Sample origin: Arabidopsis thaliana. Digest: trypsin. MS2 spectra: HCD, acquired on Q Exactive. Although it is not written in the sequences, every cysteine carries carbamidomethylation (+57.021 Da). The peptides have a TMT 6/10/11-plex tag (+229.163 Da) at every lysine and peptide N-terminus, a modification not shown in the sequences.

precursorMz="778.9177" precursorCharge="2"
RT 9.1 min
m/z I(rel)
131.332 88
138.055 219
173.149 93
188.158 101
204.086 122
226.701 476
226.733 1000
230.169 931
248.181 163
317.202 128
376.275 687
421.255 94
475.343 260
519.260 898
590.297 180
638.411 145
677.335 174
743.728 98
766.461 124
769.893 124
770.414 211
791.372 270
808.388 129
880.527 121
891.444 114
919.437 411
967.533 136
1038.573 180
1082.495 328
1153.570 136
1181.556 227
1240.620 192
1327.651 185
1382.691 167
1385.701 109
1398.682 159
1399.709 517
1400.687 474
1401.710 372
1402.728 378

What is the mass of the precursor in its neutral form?
Mass (neutral) 1555.821 Da, computed as (m/z − 1.00728) × 2.

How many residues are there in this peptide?
Its length is 10 residues.

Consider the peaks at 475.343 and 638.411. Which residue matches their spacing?
The gap equals 163.068 and corresponds to tyrosine (Y), which has a residue mass of 163.063.

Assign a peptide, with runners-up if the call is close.
SSDASNQYVK
Conf.: 0.99

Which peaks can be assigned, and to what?
mz,ion
230.17,cleaved tag
317.20,b1
376.28,y1
475.34,y2
519.26,b3
590.30,b4
638.41,y3
677.34,b5
766.46,y4
769.89,parent-H2O++
770.41,parent-NH3++
791.37,b6
880.53,y5
891.44,a7
919.44,b7
967.53,y6
1038.57,y7
1082.50,b8
1153.57,a9
1181.56,b9
1240.62,y9

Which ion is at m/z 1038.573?
For m/z 1038.573, the assignment is y7: the last 7 residues (ASNQYVK), charge 1+.

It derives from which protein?
Exportin-4 (At3g04490, A0A1I9LPW2), residues 856 to 865; the same sequence is also encoded elsewhere (other genes: 4).

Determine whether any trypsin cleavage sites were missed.
It has none.

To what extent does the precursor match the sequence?
The computed m/z is 778.9197; the error is therefore -2.5 ppm.